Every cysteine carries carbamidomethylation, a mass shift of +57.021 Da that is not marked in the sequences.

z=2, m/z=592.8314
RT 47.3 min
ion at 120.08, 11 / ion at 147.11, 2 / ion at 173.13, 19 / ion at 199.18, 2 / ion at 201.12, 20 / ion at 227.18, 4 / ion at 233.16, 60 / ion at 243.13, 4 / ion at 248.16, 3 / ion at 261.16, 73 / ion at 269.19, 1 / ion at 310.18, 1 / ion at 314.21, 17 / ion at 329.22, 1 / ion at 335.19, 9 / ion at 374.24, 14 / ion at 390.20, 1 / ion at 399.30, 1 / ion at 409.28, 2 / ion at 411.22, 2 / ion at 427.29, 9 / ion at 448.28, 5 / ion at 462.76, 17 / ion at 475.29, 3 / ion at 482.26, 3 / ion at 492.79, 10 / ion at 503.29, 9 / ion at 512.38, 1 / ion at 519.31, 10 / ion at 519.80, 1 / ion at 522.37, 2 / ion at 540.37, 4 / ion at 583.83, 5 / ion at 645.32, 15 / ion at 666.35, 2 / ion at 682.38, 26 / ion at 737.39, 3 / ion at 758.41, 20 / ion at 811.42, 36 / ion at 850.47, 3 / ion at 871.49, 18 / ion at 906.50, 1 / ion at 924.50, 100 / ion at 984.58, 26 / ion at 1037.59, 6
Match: FLLEYALSTK - very high
Modifications: none
Molecular formula: C57H89N11O16
Calculated mass: 1183.6489 Da
Explained intensity: 76%
Peak assignments: {"imm F": 120.08, "y1": 147.11, "LS-CO internal": 173.13, "LL-CO internal": 199.18, "LS internal": 201.12, "LL internal": 227.18, "a2": 233.16, "LE internal": 243.13, "y2": 248.16, "b2": 261.16, "y3": 335.19, "b3": 374.24, "y4": 448.28, "y8²⁺": 462.76, "a4": 475.29, "b4": 503.29, "y5": 519.31, "prec-H2O²⁺": 583.83, "b5": 666.35, "y6": 682.38, "b6": 737.39, "y7": 811.42, "b7": 850.47, "y8-H2O": 906.50, "y8": 924.50, "y9": 1037.59}

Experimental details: The sample: run type: standard. The experiment used HCD for fragmentation. Material: synthetic peptides.